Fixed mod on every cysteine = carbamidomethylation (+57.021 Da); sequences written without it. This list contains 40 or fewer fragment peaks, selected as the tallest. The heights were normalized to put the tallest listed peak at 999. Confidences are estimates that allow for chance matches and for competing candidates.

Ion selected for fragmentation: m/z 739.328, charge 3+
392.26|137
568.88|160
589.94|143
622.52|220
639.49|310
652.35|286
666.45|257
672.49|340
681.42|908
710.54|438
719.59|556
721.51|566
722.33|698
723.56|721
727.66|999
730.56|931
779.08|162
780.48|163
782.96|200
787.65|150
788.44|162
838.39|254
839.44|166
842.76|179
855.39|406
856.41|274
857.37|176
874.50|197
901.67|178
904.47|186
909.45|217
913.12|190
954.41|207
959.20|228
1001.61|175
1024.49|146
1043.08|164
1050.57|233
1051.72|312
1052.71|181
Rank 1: LGEDNINVVEGNEQFISASK with an iron(III) ion in place of three protons (+52.911 Da); the site is not settled
Confidence in the match: very likely
Observed mass: 2214.962 Da
Assigned peaks: 392.26: y4 | 568.88: b10²⁺ | 652.35: y6 | 681.42: y12²⁺ | 730.56: y13²⁺ | 780.48: y7 | 782.96: b14²⁺ | 838.39: b8-NH3 | 839.44: b8-NH3 isotope | 855.39: b8 | 901.67: y16²⁺ | 909.45: y8 | 913.12: b16²⁺ | 954.41: b9 | 959.20: y17²⁺ | 1043.08: y19-H2O²⁺ | 1051.72: y19²⁺

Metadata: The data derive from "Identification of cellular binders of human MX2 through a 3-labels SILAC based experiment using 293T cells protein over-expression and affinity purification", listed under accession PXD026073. Organism: Homo sapiens. SILAC-labelled 293T cells transfected with tagged constructs; streptavidin affinity purification; pooled samples on SDS-PAGE, in-gel trypsin digestion; nanoLC C18 reversed phase, Orbitrap Velos Pro, data-dependent Top20 CID. Conditions of this sample: strain: 293T; material: cell lysate; extract: streptavidin affinity purification. Proteolytic enzyme: trypsin. Note that the instrument was LTQ Orbitrap Velos. Fragment masses are of low resolution, good to about 0.5 m/z.